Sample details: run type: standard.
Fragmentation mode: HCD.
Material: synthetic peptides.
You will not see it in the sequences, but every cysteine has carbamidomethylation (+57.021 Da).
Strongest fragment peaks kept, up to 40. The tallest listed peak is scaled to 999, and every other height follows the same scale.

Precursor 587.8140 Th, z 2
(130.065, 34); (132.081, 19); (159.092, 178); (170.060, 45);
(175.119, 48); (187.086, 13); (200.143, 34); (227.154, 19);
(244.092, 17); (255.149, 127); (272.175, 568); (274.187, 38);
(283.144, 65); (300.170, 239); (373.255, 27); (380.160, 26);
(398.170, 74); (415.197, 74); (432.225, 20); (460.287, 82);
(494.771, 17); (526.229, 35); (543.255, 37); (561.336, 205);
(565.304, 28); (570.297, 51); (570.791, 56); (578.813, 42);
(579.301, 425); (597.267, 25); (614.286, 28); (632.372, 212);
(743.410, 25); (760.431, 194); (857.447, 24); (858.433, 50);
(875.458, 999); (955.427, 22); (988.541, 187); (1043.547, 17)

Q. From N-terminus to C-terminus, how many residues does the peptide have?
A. The peptide is 10 residues long.

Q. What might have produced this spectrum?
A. WLDQATSVVR
Confidence: very strong, 99%
Could also be: none

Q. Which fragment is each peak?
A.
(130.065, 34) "n/a"; (132.081, 19) "n/a"; (159.092, 178) "imm W"; (170.060, 45) "n/a";
(175.119, 48) "y1"; (187.086, 13) "n/a"; (200.143, 34) "n/a"; (227.154, 19) "n/a";
(244.092, 17) "internal-DQ"; (255.149, 127) "n/a"; (272.175, 568) "a2"; (274.187, 38) "y2";
(283.144, 65) "n/a"; (300.170, 239) "b2"; (373.255, 27) "y3"; (380.160, 26) "n/a";
(398.170, 74) "n/a"; (415.197, 74) "b3"; (432.225, 20) "n/a"; (460.287, 82) "y4";
(494.771, 17) "y9^2"; (526.229, 35) "b4-NH3"; (543.255, 37) "b4"; (561.336, 205) "y5";
(565.304, 28) "n/a"; (570.297, 51) "n/a"; (570.791, 56) "n/a"; (578.813, 42) "p-H2O^2";
(579.301, 425) "p-NH3^2"; (597.267, 25) "b5-NH3"; (614.286, 28) "n/a"; (632.372, 212) "y6";
(743.410, 25) "y7-NH3"; (760.431, 194) "y7"; (857.447, 24) "y8-H2O"; (858.433, 50) "y8-NH3";
(875.458, 999) "y8"; (955.427, 22) "n/a"; (988.541, 187) "y9"; (1043.547, 17) "n/a"

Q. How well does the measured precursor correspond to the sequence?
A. Against the calculated m/z of 587.8144, the error is -0.7 ppm.

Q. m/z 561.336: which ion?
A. m/z 561.336 = y5; the last 5 residues (TSVVR), charge 1+.

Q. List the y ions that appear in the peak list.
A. y1, y2, y3, y4, y5, y6, y7, y8 and y9.